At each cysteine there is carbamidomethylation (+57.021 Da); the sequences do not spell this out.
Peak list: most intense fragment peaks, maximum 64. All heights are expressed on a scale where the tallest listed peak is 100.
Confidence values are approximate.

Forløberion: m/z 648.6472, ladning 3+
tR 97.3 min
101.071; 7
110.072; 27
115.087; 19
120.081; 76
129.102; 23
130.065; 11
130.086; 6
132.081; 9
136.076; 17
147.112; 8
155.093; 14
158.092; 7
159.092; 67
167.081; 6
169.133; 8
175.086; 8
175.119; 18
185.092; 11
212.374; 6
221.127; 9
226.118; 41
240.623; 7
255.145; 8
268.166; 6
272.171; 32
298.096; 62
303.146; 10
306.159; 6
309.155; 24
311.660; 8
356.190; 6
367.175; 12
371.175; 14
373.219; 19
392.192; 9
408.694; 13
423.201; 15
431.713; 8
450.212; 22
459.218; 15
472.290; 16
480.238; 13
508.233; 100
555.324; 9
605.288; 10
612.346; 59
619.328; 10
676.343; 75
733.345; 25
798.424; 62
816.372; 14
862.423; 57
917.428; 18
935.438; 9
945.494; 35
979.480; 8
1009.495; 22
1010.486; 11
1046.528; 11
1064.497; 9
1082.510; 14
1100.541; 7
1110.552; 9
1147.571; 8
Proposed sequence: HCPLPQTTFWGM[+15.9949]VTPR
Reliability: 99%
Elemental formula: C87H130N24O23S2
Precursor mass error: +0.8 ppm
Share of listed intensity explained: 78%
Bond coverage: 13 of 15
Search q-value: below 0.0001
Source protein: Sterol O-acyltransferase 2 (Soat2, O88908)
Organism: Mus musculus
Order taken from the database: H1-C2, P3-L4
Annotated peaks: imm Q = 101.071; imm H = 110.072; imm F = 120.081; y1-NH3+ = 158.092; imm W = 159.092; y1+ = 175.119; internal-PQ = 226.118; y2-NH3+ = 255.145; y2+ = 272.171; b2+ = 298.096; b5++ = 303.146; y3-NH3+ = 356.190; b6++ = 367.175; internal-CPL = 371.175; y3+ = 373.219; b7-H2O++ = 408.694; y7-NH3++ = 423.201; y7++ = 431.713; b8-H2O++ = 459.218; y4+ = 472.290; a4+ = 480.238; b4+ = 508.233; y5-CH4SO+ = 555.324; b5+ = 605.288; y6-CH4SO+ = 612.346; y5+ = 619.328; y6+ = 676.343; b6+ = 733.345; y7-CH4SO+ = 798.424; b7-H2O+ = 816.372; y7+ = 862.423; b8-H2O+ = 917.428; b8+ = 935.438; y8-CH4SO+ = 945.494; y8+ = 1009.495; b9-H2O+ = 1064.497; b9+ = 1082.510; y9+ = 1110.552

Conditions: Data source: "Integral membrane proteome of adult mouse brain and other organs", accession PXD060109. The specimen is from Mus musculus. Conditions of this sample: genotype: wild type; material: intestine; extract: integral membrane fraction (carbonate-extracted); time: adult. Proteins were digested with trypsin.